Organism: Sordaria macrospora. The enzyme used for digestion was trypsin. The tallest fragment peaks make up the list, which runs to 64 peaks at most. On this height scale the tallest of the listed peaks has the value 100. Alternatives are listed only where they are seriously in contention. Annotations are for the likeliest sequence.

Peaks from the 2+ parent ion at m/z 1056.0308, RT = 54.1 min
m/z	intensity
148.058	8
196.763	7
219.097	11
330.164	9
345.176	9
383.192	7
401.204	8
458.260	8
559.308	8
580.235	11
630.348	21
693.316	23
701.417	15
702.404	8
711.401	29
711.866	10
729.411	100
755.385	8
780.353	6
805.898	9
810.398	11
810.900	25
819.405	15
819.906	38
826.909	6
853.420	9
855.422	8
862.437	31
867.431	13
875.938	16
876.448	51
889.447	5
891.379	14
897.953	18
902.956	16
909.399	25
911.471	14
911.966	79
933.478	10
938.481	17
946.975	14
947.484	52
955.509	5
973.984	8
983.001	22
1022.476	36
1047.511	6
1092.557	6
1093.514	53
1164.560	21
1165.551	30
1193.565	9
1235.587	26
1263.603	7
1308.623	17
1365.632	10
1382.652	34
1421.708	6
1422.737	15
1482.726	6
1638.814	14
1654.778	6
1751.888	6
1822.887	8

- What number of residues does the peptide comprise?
  Length: 20 residues.

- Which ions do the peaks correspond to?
  148.058 -> y1 | 219.097 -> y2 | 1382.652 -> y13 | 345.176 -> b3 | 458.260 -> b4 | 559.308 -> b5 | 630.348 -> b6 | 729.411 -> b7 | 955.509 -> b9 | 1092.557 -> b10 | 1308.623 -> b12 | 1421.708 -> b13 | 819.405 -> b15++ | 875.938 -> b16++ | 911.471 -> b17++ | 946.975 -> b18++ | 711.401 -> b7-H2O | 938.481 -> b9-NH3 | 810.398 -> b15-H2O++ | 810.900 -> b15-NH3++ | 867.431 -> b16-NH3++ | 902.956 -> b17-NH3++ | 973.984 -> b19-NH3++ | 701.417 -> a7 | 1047.511 -> parent-NH3++ | 330.164 -> int TDL | 401.204 -> int DLTA | 580.235 -> int PEHSE | 693.316 -> int PEHSEL

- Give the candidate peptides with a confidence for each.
  KTDLTAVPEHSELSELAAAE
Match confidence: confident, 99%
Alternatives: none found

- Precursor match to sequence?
  Since the calculated m/z is 1056.0288, the error works out to +1.9 ppm.